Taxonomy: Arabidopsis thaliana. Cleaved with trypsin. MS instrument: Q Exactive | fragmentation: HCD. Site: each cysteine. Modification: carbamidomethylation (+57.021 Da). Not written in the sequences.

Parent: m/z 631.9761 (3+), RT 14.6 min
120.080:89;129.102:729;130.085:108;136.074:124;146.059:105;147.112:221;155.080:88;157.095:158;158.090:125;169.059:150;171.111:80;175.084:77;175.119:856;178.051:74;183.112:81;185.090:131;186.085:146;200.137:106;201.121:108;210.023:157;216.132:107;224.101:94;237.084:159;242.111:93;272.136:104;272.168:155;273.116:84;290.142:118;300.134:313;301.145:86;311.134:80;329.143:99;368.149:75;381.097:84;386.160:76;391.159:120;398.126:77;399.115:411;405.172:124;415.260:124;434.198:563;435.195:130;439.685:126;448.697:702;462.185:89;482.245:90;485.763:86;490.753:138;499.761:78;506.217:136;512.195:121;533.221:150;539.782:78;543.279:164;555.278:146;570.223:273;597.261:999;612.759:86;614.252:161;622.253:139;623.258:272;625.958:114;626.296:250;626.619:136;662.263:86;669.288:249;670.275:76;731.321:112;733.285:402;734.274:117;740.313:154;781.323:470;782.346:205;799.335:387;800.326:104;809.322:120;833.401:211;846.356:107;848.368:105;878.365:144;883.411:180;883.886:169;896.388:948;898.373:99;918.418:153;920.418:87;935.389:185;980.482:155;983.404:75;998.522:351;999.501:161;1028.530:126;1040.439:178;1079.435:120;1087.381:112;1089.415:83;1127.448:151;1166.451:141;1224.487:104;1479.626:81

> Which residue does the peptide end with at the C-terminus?
R (arginine).

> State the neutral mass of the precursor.
1892.906 Da, the result of (m/z minus 1.00728) times 3.

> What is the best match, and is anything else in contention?
KASKPTGPSGSPW(ox)YGSDR
ID confidence: probable

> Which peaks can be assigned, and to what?
immonium Y = 136.07, internal GP = 155.08, internal PS-CO = 157.10, y1-NH3 = 158.09, y1 = 175.12, b2-NH3 = 183.11, internal PS = 185.09, b2 = 200.14, internal SK = 216.13, internal GPS-H2O = 224.10, internal GPS = 242.11, y2-H2O = 272.14, y2-NH3 = 273.12, y2 = 290.14, internal PW(ox) = 300.13, internal PSGS = 329.14, b4 = 415.26, y4 = 434.20, y7-H2O^2 = 439.69, y7^2 = 448.70, b11-H2O^2 = 490.75, b11^2 = 499.76, b12-NH3^2 = 539.78, y5 = 597.26, y11^2 = 612.76, p-NH3^3 = 626.30, y14-H2O^2 = 731.32, y6-H2O = 781.32, y6 = 799.34, y7-H2O = 878.37, y17^2 = 883.41, y7 = 896.39, y8 = 983.40, b11 = 998.52, y9 = 1040.44, y14 = 1479.63

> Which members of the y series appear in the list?
y1, y2, y4, y5, y6, y7, y8, y9, y11, y14 and y17.

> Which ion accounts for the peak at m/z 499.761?
The signal at m/z 499.761 corresponds to b11^2, namely the first 11 residues (KASKPTGPSGS), charge 2+.

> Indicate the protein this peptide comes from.
Chlorophyll a-b binding protein, chloroplastic (At2g34430/T31E10.23, Q9C5R6), residues 37 to 54; the same sequence is also encoded elsewhere (other genes: 3).